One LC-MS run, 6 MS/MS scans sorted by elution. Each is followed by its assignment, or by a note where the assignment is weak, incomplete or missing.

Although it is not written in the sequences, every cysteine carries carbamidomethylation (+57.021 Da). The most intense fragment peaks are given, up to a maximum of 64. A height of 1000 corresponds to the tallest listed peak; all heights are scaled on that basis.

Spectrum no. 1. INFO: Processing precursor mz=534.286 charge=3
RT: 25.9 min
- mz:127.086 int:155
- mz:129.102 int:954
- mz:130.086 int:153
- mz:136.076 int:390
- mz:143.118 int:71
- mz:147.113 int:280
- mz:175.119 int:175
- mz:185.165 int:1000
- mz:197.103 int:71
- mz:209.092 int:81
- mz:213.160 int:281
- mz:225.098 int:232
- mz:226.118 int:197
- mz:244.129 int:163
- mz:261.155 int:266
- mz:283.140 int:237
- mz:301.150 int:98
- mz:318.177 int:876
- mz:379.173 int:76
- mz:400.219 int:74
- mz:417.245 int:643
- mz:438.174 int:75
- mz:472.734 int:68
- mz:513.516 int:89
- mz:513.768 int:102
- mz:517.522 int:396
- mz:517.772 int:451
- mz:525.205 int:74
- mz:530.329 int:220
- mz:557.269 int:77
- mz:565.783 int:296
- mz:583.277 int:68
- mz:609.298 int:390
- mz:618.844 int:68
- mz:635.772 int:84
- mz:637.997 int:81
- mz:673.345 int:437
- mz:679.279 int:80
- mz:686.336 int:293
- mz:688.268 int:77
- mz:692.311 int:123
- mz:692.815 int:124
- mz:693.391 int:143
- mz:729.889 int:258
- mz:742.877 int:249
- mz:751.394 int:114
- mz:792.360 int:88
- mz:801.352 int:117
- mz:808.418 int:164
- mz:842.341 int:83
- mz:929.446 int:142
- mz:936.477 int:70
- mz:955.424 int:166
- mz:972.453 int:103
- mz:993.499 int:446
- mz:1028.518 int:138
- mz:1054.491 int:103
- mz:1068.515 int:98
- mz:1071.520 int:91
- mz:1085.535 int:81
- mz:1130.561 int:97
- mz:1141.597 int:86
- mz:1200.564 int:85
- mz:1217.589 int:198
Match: [+43.0058]-VLKSHGQDYLVGNK (99%)
Labelled peaks: 147.11 -> y1; 261.16 -> y2; 318.18 -> y3; 417.25 -> y4; 530.33 -> y5; 693.39 -> y6; 808.42 -> y7; 936.48 -> y8; 993.50 -> y9; 1130.56 -> y10; 565.78 -> y10++; 1217.59 -> y11; 609.30 -> y11++; 673.35 -> y12++; 729.89 -> y13++; 1071.52 -> b9; 129.10 -> y1-H2O; 130.09 -> y1-NH3; 244.13 -> y2-NH3; 301.15 -> y3-NH3; 400.22 -> y4-NH3; 557.27 -> y10-NH3++; 1200.56 -> y11-NH3; 1054.49 -> b9-NH3; 185.17 -> internal LV-CO; 197.10 -> internal SH-CO; 213.16 -> internal LV; 225.10 -> internal SH; 438.17 -> internal HGQD; 136.08 -> Imm-Y

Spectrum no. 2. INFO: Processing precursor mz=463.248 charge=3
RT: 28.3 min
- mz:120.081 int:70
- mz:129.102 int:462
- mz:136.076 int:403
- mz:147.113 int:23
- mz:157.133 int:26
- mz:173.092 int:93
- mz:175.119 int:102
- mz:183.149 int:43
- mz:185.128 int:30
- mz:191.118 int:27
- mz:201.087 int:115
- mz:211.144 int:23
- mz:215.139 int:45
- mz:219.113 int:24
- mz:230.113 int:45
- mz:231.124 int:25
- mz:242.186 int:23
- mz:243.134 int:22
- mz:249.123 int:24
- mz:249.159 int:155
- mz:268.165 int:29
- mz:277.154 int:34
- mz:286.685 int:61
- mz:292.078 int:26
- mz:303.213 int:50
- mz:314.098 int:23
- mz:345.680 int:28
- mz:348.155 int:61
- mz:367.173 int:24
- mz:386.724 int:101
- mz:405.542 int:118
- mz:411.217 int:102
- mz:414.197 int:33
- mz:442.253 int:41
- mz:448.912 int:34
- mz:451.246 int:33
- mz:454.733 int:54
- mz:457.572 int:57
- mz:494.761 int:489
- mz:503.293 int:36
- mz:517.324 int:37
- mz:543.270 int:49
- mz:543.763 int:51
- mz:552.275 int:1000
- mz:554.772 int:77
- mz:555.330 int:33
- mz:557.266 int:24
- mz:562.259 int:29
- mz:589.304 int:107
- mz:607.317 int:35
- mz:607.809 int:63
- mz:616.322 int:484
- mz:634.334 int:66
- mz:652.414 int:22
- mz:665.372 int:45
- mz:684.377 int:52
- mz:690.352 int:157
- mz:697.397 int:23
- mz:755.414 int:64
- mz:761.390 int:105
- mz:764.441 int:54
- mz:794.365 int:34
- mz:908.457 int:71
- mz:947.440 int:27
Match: [+43.0058]-LKDSEAELQRR (99%)
Labelled peaks: 175.12 -> y1; 286.69 -> y4++; 386.72 -> y6++; 451.25 -> y7++; 494.76 -> y8++; 552.28 -> y9++; 616.32 -> y10++; 411.22 -> y10+++; 607.32 -> b10++; 442.25 -> y3-NH3; 555.33 -> y4-NH3; 684.38 -> y5-NH3; 755.41 -> y6-NH3; 543.27 -> y9-H2O++; 543.76 -> y9-NH3++; 607.81 -> y10-NH3++; 268.17 -> b2-NH3; 129.10 -> a1; 457.57 -> precursor-NH3+++; 173.09 -> internal EA-CO; 201.09 -> internal EA; 215.14 -> internal EL-CO; 243.13 -> internal EL

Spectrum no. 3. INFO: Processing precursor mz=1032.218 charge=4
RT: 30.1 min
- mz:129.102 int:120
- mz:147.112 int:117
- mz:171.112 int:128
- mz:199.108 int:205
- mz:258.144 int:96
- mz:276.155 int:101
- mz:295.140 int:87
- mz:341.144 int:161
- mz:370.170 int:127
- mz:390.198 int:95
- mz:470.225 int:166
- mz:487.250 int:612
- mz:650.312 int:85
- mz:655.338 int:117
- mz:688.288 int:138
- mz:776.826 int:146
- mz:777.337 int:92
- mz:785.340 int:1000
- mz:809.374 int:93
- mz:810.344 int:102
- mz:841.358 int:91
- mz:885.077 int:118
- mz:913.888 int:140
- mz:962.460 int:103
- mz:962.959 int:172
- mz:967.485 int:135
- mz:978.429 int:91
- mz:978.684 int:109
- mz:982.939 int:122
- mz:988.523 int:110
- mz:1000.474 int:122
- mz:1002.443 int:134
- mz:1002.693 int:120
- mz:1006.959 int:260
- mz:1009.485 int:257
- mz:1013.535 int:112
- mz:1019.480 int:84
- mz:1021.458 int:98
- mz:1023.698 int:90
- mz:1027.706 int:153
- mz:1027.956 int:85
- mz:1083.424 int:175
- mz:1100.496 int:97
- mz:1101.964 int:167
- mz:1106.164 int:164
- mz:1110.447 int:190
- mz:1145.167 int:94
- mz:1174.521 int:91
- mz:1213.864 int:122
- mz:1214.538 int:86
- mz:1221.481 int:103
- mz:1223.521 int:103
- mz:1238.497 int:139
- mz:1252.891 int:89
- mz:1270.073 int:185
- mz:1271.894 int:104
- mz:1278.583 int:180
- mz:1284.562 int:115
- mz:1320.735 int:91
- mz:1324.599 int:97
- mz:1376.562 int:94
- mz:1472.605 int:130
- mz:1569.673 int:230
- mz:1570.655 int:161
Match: TPNGPNIDKKEEDLEDKNNFGAEPPHQNGECYPNEK via the M+1 peak (40%); else TPNGPNIDKKEEDLEDKNN[+0.9840]FGAEPPHQNGECYPNEK (30%); else TPNGPNIDKKEEDLEDKN[+0.9840]NFGAEPPHQNGECYPNEK (20%)
Labelled peaks (best match): 147.11 -> y1; 276.16 -> y2; 390.20 -> y3; 487.25 -> y4; 650.31 -> y5; 810.34 -> y6; 1110.45 -> y9; 1238.50 -> y10; 688.29 -> y11++; 1472.61 -> y12; 1569.67 -> y13; 785.34 -> y13++; 913.89 -> y16++; 777.34 -> y20+++; 1106.16 -> y28+++; 199.11 -> b2; 370.17 -> b4; 809.37 -> b8; 962.46 -> b17++; 1019.48 -> b18++; 1278.58 -> b23++; 885.08 -> b24+++; 129.10 -> y1-H2O; 258.14 -> y2-H2O; 470.23 -> y4-NH3; 1221.48 -> y10-NH3; 776.83 -> y13-NH3++; 841.36 -> y14-NH3++; 978.43 -> y17-H2O++; 295.14 -> b3-H2O; 1270.07 -> b23-NH3++; 171.11 -> a2; 1027.71 -> precursor-NH3++++; 341.14 -> internal PNE; 962.96 -> b17++ M+1; 1027.96 -> precursor-NH3++++ M+1

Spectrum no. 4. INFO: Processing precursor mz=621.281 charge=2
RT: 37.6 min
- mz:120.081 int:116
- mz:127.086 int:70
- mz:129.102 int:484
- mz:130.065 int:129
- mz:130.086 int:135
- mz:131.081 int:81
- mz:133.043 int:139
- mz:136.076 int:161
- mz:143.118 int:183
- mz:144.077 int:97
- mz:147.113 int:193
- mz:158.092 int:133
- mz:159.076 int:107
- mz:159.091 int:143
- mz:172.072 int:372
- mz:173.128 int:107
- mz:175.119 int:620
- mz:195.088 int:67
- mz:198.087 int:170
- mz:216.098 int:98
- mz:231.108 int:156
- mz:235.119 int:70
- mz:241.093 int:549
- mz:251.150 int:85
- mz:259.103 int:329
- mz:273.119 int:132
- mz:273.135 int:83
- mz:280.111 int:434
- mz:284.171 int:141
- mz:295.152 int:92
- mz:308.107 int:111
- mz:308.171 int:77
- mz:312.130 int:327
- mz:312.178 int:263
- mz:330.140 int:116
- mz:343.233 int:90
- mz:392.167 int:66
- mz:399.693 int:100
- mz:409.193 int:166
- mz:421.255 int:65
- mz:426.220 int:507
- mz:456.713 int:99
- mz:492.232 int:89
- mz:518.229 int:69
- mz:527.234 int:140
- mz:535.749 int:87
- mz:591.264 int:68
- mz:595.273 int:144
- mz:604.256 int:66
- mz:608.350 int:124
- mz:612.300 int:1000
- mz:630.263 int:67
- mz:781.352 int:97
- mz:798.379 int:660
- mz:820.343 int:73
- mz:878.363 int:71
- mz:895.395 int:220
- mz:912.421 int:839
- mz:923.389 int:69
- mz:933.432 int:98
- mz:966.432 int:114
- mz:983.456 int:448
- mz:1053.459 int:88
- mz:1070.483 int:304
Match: [+43.0058]-GASANWWNHR (99%)
Labelled peaks: 175.12 -> y1; 312.18 -> y2; 426.22 -> y3; 612.30 -> y4; 798.38 -> y5; 399.69 -> y5++; 912.42 -> y6; 456.71 -> y6++; 983.46 -> y7; 492.23 -> y7++; 1070.48 -> y8; 535.75 -> y8++; 172.07 -> b2; 259.10 -> b3; 330.14 -> b4; 630.26 -> b6; 158.09 -> y1-NH3; 295.15 -> y2-NH3; 409.19 -> y3-NH3; 595.27 -> y4-NH3; 781.35 -> y5-NH3; 895.40 -> y6-NH3; 966.43 -> y7-NH3; 1053.46 -> y8-NH3; 527.23 -> y8-NH3++; 241.09 -> b3-H2O; 312.13 -> b4-H2O; 144.08 -> a2; 231.11 -> a3; 131.08 -> internal AS-CO; 159.08 -> internal AS; 273.12 -> internal SAN; 159.09 -> Imm-W

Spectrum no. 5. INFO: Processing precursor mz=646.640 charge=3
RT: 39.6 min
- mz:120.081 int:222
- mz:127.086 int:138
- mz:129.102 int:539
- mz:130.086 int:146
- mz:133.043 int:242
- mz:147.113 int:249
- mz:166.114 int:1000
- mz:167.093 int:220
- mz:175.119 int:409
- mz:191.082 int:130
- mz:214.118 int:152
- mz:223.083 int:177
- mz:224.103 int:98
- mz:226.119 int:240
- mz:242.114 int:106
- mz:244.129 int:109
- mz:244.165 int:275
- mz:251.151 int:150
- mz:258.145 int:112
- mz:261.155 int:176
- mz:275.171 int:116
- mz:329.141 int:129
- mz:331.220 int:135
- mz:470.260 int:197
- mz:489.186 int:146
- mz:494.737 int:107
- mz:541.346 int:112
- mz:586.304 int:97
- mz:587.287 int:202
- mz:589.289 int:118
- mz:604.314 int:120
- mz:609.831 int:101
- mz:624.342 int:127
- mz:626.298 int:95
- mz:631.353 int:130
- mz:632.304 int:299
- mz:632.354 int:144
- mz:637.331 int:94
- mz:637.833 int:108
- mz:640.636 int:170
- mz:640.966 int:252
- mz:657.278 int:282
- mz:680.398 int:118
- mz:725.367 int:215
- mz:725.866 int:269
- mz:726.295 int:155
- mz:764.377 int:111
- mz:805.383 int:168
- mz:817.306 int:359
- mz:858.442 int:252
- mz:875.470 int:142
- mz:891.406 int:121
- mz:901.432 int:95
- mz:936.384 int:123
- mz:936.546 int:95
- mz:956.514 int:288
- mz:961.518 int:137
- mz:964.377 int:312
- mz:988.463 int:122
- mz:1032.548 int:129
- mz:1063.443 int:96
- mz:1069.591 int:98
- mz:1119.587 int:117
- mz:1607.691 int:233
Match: [+43.0058]-ERCPACFVGTITGDRR (99%)
Labelled peaks: 175.12 -> y1; 331.22 -> y2; 166.11 -> y2++; 604.31 -> y5; 875.47 -> y8; 725.37 -> y13++; 805.38 -> y14++; 589.29 -> y15+++; 489.19 -> b3; 657.28 -> b5; 329.14 -> b5++; 817.31 -> b6; 964.38 -> b7; 1063.44 -> b8; 1607.69 -> b14; 586.30 -> y5-H2O; 587.29 -> y5-NH3; 858.44 -> y8-NH3; 936.38 -> a7; 640.64 -> precursor-H2O+++; 640.97 -> precursor-NH3+++; 258.15 -> internal VGT; 120.08 -> Imm-F; 133.04 -> Imm-C(cam); 725.87 -> y13++ M+1

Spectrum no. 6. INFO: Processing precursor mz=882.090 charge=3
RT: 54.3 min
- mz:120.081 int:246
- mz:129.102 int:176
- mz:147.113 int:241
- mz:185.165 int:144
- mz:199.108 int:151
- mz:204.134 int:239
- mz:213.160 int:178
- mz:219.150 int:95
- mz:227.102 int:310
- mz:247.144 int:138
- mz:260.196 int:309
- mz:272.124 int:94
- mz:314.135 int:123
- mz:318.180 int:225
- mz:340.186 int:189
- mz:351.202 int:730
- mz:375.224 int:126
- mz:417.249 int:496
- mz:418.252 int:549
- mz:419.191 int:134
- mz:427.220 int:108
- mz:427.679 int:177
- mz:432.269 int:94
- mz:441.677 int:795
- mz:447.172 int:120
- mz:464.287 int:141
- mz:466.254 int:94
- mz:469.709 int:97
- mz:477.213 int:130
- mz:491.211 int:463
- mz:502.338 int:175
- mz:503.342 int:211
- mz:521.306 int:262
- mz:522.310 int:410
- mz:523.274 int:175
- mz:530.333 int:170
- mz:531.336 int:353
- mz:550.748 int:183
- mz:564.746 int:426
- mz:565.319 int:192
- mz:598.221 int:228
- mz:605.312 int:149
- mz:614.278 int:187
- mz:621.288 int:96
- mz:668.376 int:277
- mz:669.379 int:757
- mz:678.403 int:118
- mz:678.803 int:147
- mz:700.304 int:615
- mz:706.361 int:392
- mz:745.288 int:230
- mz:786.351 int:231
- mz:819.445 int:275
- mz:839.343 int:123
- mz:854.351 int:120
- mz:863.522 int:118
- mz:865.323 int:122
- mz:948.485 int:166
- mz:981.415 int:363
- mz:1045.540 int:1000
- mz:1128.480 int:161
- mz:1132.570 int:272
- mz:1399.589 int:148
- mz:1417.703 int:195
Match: [+43.0058]-DTSNHFHVFVGDLSPEITTEDIK (99%)
Labelled peaks: 147.11 -> y1; 260.20 -> y2; 375.22 -> y3; 605.31 -> y5; 706.36 -> y6; 819.45 -> y7; 948.49 -> y8; 1045.54 -> y9; 523.27 -> y9++; 1132.57 -> y10; 1417.70 -> y13; 598.22 -> b5; 745.29 -> b6; 441.68 -> b7++; 981.42 -> b8; 491.21 -> b8++; 1128.48 -> b9; 564.75 -> b9++; 614.28 -> b10++; 1399.59 -> b12; 700.30 -> b12++; 129.10 -> y1-H2O; 865.32 -> b7-NH3; 199.11 -> internal PE-CO; 219.15 -> internal VF-CO; 227.10 -> internal PE; 247.14 -> internal VF; 272.12 -> internal VGD; 314.14 -> internal SPE; 340.19 -> internal PEI; 419.19 -> internal FVGD; 427.22 -> internal LSPE; 447.17 -> internal TTED; 120.08 -> Imm-F

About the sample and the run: The sample was taken from Homo sapiens. The proteins had been digested by trypsin. Peptides were fragmented with HCD.